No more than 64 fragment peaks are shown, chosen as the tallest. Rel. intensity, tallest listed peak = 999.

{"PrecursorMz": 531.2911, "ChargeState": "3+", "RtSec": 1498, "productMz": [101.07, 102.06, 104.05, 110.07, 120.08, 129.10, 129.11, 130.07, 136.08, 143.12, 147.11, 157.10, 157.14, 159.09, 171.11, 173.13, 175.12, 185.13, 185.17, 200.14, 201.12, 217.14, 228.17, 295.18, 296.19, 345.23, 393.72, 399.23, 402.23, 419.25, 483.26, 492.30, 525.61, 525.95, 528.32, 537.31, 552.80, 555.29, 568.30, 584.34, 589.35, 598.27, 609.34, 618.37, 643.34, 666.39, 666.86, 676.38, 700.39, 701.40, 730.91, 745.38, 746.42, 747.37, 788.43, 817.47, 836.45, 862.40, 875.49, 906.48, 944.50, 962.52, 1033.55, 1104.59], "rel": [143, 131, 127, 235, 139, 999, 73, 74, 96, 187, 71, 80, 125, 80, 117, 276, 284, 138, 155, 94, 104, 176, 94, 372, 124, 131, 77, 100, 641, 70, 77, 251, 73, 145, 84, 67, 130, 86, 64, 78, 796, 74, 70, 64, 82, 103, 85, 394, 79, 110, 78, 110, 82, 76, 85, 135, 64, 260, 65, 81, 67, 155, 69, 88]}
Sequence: VKIWSSSQSPFAVR 90%
Mods: none
Calculated monoisotopic mass: 1590.8518 Da
Matched intensity: 32%
Bond coverage: 8 of 13
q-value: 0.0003
Precursor neutral mass: 1590.851 Da
Fragment assignments: 175.12 [y1+] | 345.23 [y3+] | 492.30 [y4+] | 589.35 [y5+] | 295.18 [y5++] | 676.38 [y6+] | 228.17 [b2+] | 701.40 [b6+] | 788.43 [b7+] | 393.72 [y7-H2O++] | 525.61 [prec-NH3+++] | 101.07 [immonium Q] | 120.08 [immonium F] | 129.11 [immonium R] | 159.09 [immonium W]
Further peaks fit a co-eluting peptide: VALVPDHFTPNKDIASAEQAKLMR, 5+, precursor 531.09. Ions: 171.11 [b2+] | 419.25 [y3+] | 875.49 [y7+] | 1033.55 [y9+] | 1104.59 [y10+]

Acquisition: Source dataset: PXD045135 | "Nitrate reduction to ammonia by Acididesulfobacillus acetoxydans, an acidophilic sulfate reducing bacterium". The sample comes from Acididesulfobacillus acetoxydans. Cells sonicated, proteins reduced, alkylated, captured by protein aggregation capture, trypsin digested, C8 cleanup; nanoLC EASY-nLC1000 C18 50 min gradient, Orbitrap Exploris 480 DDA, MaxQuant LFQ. Recorded for this sample: strain: DSM 29876; material: cells; medium: anoxic basal medium with glycerol and yeast extract; time: mid-exponential phase; treatment: sulfate as electron acceptor (20 mM sulfate). Proteins were proteolysed with trypsin. The instrument in this experiment was Orbitrap Exploris 480; ions were fragmented by HCD.